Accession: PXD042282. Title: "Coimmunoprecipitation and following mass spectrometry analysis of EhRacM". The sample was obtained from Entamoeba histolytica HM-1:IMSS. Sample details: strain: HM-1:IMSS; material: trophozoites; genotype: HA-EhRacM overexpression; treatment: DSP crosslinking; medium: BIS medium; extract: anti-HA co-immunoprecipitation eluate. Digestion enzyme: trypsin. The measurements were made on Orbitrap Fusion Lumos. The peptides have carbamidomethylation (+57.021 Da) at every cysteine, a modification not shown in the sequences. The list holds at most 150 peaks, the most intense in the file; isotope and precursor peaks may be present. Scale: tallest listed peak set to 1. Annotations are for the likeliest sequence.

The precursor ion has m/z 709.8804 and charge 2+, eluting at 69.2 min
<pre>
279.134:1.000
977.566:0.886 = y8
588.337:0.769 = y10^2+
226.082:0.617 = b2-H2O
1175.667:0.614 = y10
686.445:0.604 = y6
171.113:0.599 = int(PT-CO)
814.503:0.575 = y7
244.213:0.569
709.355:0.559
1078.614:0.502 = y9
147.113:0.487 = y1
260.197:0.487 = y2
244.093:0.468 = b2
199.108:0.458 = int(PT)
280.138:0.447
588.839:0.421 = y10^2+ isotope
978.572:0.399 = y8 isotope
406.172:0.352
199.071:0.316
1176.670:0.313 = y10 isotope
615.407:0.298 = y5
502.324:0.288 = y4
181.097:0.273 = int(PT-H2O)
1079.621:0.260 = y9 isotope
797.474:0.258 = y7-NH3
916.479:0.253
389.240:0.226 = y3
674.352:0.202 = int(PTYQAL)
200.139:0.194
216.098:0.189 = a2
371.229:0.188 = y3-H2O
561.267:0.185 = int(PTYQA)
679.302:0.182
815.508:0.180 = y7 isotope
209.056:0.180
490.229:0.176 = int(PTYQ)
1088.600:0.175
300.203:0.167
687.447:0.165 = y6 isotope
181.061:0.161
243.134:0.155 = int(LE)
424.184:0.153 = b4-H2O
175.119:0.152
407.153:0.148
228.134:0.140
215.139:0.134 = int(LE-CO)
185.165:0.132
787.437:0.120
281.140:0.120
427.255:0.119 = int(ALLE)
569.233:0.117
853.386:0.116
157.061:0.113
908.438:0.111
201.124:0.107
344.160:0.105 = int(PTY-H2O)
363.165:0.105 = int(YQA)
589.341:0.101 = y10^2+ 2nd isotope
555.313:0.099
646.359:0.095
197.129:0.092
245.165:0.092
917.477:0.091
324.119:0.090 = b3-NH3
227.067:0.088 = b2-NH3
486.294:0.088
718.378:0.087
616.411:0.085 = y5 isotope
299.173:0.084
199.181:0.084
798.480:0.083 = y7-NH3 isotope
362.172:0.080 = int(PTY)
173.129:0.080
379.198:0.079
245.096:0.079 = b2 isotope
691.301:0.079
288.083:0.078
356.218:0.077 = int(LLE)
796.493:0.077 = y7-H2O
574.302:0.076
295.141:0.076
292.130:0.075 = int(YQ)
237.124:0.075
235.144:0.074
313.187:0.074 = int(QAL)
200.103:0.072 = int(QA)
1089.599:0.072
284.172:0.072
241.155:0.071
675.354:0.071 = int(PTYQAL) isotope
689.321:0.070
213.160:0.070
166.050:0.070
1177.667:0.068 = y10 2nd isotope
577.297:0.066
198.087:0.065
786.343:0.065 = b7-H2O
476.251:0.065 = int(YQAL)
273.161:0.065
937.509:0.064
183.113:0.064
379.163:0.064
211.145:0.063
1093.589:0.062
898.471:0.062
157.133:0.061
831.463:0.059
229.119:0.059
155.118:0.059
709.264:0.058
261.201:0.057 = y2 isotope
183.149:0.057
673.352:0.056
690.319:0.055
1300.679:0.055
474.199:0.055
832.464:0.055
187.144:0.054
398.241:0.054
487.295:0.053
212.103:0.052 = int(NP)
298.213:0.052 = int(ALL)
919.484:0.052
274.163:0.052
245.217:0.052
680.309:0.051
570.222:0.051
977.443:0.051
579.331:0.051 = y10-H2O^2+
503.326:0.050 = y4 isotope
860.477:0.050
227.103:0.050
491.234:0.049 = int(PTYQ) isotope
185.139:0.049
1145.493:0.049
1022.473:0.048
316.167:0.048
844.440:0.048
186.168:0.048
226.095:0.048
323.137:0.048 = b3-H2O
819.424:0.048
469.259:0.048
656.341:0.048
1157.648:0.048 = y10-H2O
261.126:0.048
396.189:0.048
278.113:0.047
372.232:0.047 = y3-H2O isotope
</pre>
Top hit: ENPTYQALLEIK - 99%
Mods: none; Molecular formula: C64H103N15O21; Calculated monoisotopic mass: 1417.7453 Da; Backbone bonds with an ion: 10 of 11; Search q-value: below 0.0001; From protein: Rhodanese domain-containing protein (EHI_181530, C4M8R5); Location: 576-587; Organism: Entamoeba histolytica; Stretches of unproven order: E1-N2